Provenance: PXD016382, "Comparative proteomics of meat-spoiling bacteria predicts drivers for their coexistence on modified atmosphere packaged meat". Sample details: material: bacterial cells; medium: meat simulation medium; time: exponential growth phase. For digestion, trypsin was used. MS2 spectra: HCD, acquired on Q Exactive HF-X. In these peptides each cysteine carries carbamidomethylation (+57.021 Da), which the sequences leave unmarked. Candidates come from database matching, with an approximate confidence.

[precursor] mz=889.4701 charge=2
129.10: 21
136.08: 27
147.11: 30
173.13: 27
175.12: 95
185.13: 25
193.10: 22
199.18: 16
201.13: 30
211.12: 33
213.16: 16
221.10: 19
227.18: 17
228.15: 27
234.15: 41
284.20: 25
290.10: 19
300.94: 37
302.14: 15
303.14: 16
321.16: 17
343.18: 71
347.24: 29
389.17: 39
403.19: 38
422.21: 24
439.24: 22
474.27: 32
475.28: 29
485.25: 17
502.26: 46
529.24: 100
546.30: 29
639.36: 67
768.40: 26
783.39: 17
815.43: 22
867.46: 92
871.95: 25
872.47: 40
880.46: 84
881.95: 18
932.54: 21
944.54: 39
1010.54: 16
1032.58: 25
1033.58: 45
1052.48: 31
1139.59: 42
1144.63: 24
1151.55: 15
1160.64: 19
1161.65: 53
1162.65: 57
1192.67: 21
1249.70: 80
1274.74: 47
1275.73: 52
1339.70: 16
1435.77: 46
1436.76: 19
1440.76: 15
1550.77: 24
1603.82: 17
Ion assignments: {"y1 +R": 175.12, "y3 +TY": 439.24, "y5 +TV": 639.36, "y6 +E": 768.40, "y10": 1192.67, "y11 +G": 1249.70, "y13 +GE": 1435.77, "y14 +D": 1550.77, "b2 +AR": 228.15, "b3 +D": 343.18, "b5 +GE": 529.24, "b10": 1010.54, "b11 +E": 1139.59, "b13 +TV": 1339.70, "b14 +T": 1440.76, "b15 +Y": 1603.82, "y2-NH3": 321.16, "y3-NH3": 422.21, "b2-NH3": 211.12, "parent-H2O++": 880.46, "immonium Y": 136.08}
Suggested sequence: ARDGEGPTLIETVTYR (0.99)
Theoretical neutral mass: 1776.9006 Da; Backbone bonds with an ion: 9 of 15; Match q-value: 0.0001
Probably co-isolated: LSSDVIQTNQTLQLSK [z=2] - y1 147.11, b2 201.13, y2 234.15, y3 347.24, b4 403.19, b5 502.26, y9 1032.58, y10 1160.64